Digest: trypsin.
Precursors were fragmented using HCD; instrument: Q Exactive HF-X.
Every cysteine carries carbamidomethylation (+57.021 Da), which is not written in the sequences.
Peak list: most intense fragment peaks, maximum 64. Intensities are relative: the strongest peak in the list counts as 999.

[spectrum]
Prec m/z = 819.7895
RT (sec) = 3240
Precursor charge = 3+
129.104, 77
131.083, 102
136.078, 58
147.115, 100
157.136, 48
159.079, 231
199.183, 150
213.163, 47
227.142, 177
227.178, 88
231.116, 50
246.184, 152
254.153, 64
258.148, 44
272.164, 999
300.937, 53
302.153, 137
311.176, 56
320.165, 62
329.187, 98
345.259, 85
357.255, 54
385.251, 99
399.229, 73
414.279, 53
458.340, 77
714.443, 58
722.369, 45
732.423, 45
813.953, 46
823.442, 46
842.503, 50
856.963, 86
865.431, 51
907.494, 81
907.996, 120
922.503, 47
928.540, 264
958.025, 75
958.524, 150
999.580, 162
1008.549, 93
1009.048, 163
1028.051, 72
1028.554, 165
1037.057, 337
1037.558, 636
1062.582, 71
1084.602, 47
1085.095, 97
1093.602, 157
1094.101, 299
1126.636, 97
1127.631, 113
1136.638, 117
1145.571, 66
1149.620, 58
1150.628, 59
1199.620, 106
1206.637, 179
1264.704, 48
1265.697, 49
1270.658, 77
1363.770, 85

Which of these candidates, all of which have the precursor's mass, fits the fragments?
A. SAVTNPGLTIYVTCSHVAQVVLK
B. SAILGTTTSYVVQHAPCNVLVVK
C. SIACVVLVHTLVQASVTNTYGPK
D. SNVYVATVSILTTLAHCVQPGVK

Answer B: SAILGTTTSYVVQHAPCNVLVVK.

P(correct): 0.99
Assigned peaks:
129.104,y_1-H2O
131.083,a_2
136.078,immonium Y
147.115,y_1
159.079,b_2
199.183,internal-IL-CO
213.163,internal-VL
227.178,internal-IL
246.184,y_2
254.153,b_3-H2O
272.164,b_3
357.255,a_4
385.251,b_4
458.340,y_4
907.494,y_16^2+
907.996,y_16^2+ iso1
928.540,y_8
958.025,y_17^2+
958.524,y_17^2+ iso1
999.580,y_9
1008.549,y_18^2+
1009.048,y_18^2+ iso1
1028.051,y_19-H2O^2+
1028.554,y_19-NH3^2+
1037.057,y_19^2+
1037.558,y_19^2+ iso1
1084.602,y_20-H2O^2+
1085.095,y_20-NH3^2+
1093.602,y_20^2+
1094.101,y_20^2+ iso1
1136.638,y_10
1264.704,y_11
1265.697,y_11 iso1
1363.770,y_12